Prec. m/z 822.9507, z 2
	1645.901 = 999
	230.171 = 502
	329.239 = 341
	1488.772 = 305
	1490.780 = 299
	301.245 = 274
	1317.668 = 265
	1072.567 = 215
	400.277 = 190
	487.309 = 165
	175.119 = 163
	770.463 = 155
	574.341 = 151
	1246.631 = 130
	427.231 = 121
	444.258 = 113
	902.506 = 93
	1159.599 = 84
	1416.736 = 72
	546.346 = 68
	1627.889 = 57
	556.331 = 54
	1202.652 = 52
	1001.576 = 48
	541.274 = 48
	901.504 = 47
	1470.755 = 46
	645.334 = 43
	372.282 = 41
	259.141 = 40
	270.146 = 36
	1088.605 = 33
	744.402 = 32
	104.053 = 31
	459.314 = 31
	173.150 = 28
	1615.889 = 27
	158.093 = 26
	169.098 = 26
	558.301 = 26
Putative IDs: {"(tmt)-VASSPVMVSNPATR": 0.99}
Modifications: a TMT 6/10/11-plex tag on the N-terminus
Formula: C67[13C]4H122N19[15N]O22S
Calculated mass: 1643.8868 Da
Mass error: +0.0 ppm
Intensity explained: 49%
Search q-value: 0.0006
Taxon: Homo sapiens
Precursor neutral mass: 1643.887 Da
Annotation:
	1645.901 = 999 "n/a"
	230.171 = 502 "intact tag"
	329.239 = 341 "b1+"
	1488.772 = 305 "n/a"
	1490.780 = 299 "n/a"
	301.245 = 274 "a1+"
	1317.668 = 265 "n/a"
	1072.567 = 215 "n/a"
	400.277 = 190 "b2+"
	487.309 = 165 "b3+"
	175.119 = 163 "y1+"
	770.463 = 155 "b6+"
	574.341 = 151 "b4+"
	1246.631 = 130 "n/a"
	427.231 = 121 "y4-NH3+"
	444.258 = 113 "y4+"
	902.506 = 93 "n/a"
	1159.599 = 84 "n/a"
	1416.736 = 72 "n/a"
	546.346 = 68 "a4+"
	1627.889 = 57 "n/a"
	556.331 = 54 "b4-H2O+"
	1202.652 = 52 "n/a"
	1001.576 = 48 "n/a"
	541.274 = 48 "y5-NH3+"
	901.504 = 47 "b7+"
	1470.755 = 46 "n/a"
	645.334 = 43 "y6+"
	372.282 = 41 "a2+"
	259.141 = 40 "y2-NH3+"
	270.146 = 36 "internal PAT"
	1088.605 = 33 "n/a"
	744.402 = 32 "y7+"
	104.053 = 31 "imm M"
	459.314 = 31 "a3+"
	173.150 = 28 "n/a"
	1615.889 = 27 "n/a"
	158.093 = 26 "y1-NH3+"
	169.098 = 26 "n/a"
	558.301 = 26 "y5+"

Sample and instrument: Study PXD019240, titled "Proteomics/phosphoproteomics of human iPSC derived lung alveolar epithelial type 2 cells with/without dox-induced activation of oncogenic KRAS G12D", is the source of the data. Sample source (organism): Homo sapiens. The sample: strain: iPSC line with NKX2-1 GFP and SFTPC tdTomato reporters; material: iPSC-derived alveolar epithelial type 2 cells; genotype: doxycycline-inducible KRAS G12D in AAVS1; extract: whole proteome; tmt mix: doxycycline vs vehicle. Proteins were cut into peptides with trypsin. Mass spectrometer used: Q Exactive HF-X. Fragment peaks have been charge-reduced to 1+ wherever their charge could be determined.